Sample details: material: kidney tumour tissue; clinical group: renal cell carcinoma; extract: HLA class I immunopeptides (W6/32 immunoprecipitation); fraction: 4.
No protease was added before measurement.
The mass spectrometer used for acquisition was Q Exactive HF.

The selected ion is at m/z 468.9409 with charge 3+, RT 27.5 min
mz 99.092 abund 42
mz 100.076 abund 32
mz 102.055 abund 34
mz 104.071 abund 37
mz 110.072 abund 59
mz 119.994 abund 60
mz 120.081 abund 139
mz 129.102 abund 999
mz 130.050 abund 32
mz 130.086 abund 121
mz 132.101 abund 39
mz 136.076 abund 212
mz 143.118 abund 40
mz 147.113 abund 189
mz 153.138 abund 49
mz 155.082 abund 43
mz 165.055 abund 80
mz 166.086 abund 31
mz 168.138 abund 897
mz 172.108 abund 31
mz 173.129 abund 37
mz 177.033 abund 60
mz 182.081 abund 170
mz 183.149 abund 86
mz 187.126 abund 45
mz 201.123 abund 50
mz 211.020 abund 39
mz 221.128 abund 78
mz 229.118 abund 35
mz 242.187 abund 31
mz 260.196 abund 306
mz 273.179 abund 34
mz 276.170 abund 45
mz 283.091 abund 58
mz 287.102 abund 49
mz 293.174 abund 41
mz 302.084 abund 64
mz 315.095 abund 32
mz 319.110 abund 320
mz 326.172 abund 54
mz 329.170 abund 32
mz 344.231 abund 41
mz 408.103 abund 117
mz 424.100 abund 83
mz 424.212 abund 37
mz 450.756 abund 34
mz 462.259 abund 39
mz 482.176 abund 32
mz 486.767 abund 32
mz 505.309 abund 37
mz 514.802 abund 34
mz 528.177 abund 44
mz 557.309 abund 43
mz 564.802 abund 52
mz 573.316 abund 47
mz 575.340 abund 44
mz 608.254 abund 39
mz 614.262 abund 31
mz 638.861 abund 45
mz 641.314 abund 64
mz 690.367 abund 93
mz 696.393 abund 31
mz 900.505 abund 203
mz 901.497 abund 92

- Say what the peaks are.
  120.081 -> immonium F, 129.102 -> y(1)-H2O, 130.086 -> y(1)-NH3, 147.113 -> y(1), 242.187 -> y(2)-H2O, 260.196 -> y(2), 293.174 -> b(5)-NH3^2, 326.172 -> internal PID, 450.756 -> y(8)^2, 462.259 -> y(4), 505.309 -> b(4), 514.802 -> y(9)^2, 564.802 -> b(10)-NH3^2, 573.316 -> b(10)^2, 575.340 -> y(5), 638.861 -> y(11)^2, 641.314 -> internal PIDLSD, 690.367 -> y(6), 900.505 -> y(8)

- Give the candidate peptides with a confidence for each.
  KTFKPIDLSDLK (99%)

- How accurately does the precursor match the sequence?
  The expected m/z is 468.9414, making the error -1.1 ppm.

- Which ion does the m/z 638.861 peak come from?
  Peak at m/z 638.861, assigned y(11)^2: the last 11 residues (TFKPIDLSDLK), charge 2+.

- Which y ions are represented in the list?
  y1, y2, y4, y5, y6, y8, y9 and y11.